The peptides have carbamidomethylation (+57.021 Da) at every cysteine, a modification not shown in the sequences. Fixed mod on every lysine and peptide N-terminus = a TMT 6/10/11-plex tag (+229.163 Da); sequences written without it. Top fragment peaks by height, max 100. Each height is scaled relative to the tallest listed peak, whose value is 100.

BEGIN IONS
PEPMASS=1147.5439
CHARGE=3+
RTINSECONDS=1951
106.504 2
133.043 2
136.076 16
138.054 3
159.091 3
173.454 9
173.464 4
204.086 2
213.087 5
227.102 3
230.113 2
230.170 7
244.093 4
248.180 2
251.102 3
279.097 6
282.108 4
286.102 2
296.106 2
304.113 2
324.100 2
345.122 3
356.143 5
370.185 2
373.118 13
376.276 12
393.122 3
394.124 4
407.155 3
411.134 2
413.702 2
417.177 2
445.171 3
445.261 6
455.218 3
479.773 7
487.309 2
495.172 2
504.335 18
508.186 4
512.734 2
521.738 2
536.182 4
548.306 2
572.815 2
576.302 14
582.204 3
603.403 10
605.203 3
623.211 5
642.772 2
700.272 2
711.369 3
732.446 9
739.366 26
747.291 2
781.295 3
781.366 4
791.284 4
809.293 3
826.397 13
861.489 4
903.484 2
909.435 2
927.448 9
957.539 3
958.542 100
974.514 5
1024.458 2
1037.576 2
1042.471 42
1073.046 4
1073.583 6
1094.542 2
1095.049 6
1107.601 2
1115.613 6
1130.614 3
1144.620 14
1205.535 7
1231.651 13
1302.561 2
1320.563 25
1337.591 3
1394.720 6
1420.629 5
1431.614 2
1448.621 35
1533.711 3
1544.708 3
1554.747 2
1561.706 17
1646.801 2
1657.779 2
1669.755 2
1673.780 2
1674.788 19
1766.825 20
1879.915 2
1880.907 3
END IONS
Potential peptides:
* SQMYSTDYDQILPDCYSWPEEVQK (99%)
Modified residues: only the fixed ones; Calculated monoisotopic mass: 3439.5994 Da; Matched intensity: 81%; Bond coverage: 21 of 23; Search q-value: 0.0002; Protein match: NADP-dependent malic enzyme (ME1, P48163); Observed mass: 3439.610 Da
Assigned peaks: y1 +K at 376.276 | y2 +Q at 504.335 | y3 +V at 603.403 | y4 +E at 732.446 | y5 +E at 861.489 | y6 +P at 958.542 | y6^2 at 479.773 | y7 +W at 1144.620 | y7^2 at 572.815 | y8 +S at 1231.651 | y9 +Y at 1394.720 | y10 +C at 1554.747 | y12 +PD at 1766.825 | y13 +L at 1879.915 | b2 +SQ at 445.261 | b3 +M at 576.302 | b4 +Y at 739.366 | b5 +S at 826.397 | b6 +T at 927.448 | b7 +D at 1042.471 | b8 +Y at 1205.535 | b9 +D at 1320.563 | b10 +Q at 1448.621 | b11 +I at 1561.706 | b12 +L at 1674.788 | y2-NH3 at 487.309 | b6-H2O at 909.435 | b7-H2O at 1024.458 | b9-H2O at 1302.561 | a3 at 548.306 | a4 at 711.369 | a10 at 1420.629 | a11 at 1533.711 | a12 at 1646.801 | internal-PD at 213.087 | internal-PE at 227.102 | internal-DQ at 244.093 | internal-YS at 251.102 | internal-DY at 279.097 | internal-STD-H2O at 286.102 | internal-CY-CO at 296.106 | internal-STD at 304.113 | internal-CY at 324.100 | internal-PEE at 356.143 | internal-PDC at 373.118 | internal-CYS-H2O at 393.122 | internal-DYD at 394.124 | internal-YDQ at 407.155 | internal-CYS at 411.134 | internal-TDYD at 495.172 | internal-PDCY at 536.182 | internal-PDCYS at 623.211 | internal-PDCYSW at 809.293 | C(cam) immonium at 133.043 | Y immonium at 136.076 | W immonium at 159.091 | intact tag at 230.170 | y13 M+1 at 1880.907

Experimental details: Origin (species): Homo sapiens. Sample conditions: material: sperm from semen; clinical group: normal. Proteins were subjected to digestion with trypsin. The peptide ions were fragmented by HCD; the mass spectrometer was Orbitrap Fusion.